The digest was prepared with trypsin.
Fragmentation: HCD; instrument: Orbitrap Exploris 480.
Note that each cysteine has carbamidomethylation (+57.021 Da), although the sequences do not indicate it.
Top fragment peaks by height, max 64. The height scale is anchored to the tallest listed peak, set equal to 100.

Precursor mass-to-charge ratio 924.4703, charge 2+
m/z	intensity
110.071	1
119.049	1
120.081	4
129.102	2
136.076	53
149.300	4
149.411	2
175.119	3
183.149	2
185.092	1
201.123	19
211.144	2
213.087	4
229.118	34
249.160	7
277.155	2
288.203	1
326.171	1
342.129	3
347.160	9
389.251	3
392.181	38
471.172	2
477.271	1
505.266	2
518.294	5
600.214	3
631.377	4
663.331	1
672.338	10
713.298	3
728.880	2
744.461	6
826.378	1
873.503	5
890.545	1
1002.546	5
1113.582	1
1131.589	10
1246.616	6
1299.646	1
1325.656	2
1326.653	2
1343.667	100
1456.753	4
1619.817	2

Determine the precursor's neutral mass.
1846.926 Da, calculated as (m/z − 1.00728) × 2.

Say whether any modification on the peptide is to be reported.
Yes, the peptide bears deamidation on N6.

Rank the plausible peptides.
DIYIPN[+0.9840]EEELIETLR
Confidence: almost certain, 99%

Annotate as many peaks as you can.
imm. Y (136.08); y1+ (175.12); int. IP-CO (183.15); int. PN[+0.9840]-CO (185.09); a2+ (201.12); int. IP (211.14); int. PN[+0.9840] (213.09); b2+ (229.12); int. IY-CO (249.16); int. IY (277.16); y2+ (288.20); int. IPN[+0.9840] (326.17); int. PN[+0.9840]E (342.13); y3+ (389.25); b3+ (392.18); int. PN[+0.9840]EE (471.17); a4+ (477.27); b4+ (505.27); y4+ (518.29); int. PN[+0.9840]EEE (600.21); y5+ (631.38); y11-H2O++ (663.33); y11++ (672.34); int. PN[+0.9840]EEEL (713.30); y12++ (728.88); y6+ (744.46); y7+ (873.50); y8+ (1002.55); y9-H2O+ (1113.58); y9+ (1131.59); y10+ (1246.62); y11-H2O+ (1325.66); y11-NH3+ (1326.65); y11+ (1343.67); y12+ (1456.75); y13+ (1619.82)

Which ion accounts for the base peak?
That's y11+ at m/z 1343.667, in other words the last 11 residues (PNEEELIETLR), charge 1+.

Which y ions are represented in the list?
y1, y2, y3, y4, y5, y6, y7, y8, y9, y10, y11, y12 and y13.

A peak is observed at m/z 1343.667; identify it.
That's y11+ at m/z 1343.667, in other words the last 11 residues (PNEEELIETLR), charge 1+.

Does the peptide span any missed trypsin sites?
Count: 0.